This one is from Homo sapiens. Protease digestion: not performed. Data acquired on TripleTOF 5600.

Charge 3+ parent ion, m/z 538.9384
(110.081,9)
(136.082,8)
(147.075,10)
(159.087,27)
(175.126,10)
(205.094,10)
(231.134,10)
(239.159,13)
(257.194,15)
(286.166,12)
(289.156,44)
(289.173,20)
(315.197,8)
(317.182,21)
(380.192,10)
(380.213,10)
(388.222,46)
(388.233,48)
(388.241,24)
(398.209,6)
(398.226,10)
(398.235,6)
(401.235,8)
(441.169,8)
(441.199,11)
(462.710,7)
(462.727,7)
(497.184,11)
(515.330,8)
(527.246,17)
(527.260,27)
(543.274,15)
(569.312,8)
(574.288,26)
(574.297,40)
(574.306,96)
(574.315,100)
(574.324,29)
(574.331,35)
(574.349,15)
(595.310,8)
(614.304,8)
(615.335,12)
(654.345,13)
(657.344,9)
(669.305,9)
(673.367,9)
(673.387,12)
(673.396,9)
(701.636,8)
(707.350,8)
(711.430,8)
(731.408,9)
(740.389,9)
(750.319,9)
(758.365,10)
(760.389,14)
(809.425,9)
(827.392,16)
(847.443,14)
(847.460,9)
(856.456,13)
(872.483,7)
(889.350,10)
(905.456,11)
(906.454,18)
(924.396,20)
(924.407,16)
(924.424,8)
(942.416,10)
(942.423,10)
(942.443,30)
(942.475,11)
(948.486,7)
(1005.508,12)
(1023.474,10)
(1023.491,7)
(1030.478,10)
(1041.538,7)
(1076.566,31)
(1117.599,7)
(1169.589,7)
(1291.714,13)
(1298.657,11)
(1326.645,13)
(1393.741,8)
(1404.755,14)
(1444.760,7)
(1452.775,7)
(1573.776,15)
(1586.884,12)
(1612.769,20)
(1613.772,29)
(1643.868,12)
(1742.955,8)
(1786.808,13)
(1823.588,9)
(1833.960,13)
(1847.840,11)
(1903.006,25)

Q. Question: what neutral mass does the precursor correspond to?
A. With 1.00728 as the proton mass, (m/z − 1.00728) × 3 = 1613.793 Da.

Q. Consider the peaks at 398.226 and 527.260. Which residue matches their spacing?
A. The gap amounts to 129.034; the matching residue is glutamate (E) at residue mass 129.043.

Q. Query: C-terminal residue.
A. R = arginine.

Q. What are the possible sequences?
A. LFHEPGSSSVWVGGR (very high, 99%)

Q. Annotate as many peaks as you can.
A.
380.21 → b(3)-H2O
388.23 → y(4)
398.23 → b(3)
462.71 → b(9)-H2O(2+)
527.26 → b(4)
574.31 → y(5)
614.30 → b(11)(2+)
669.31 → y(13)-NH3(2+)
673.39 → y(6)
847.44 → y(8)
924.42 → b(9)-H2O
942.42 → b(9)
1023.49 → b(10)-H2O
1298.66 → a(12)
1326.65 → b(12)

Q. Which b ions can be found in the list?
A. b3, b4, b9, b11 and b12.

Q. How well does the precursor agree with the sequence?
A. The m/z should be 538.9390 in theory, so the error is -1.0 ppm.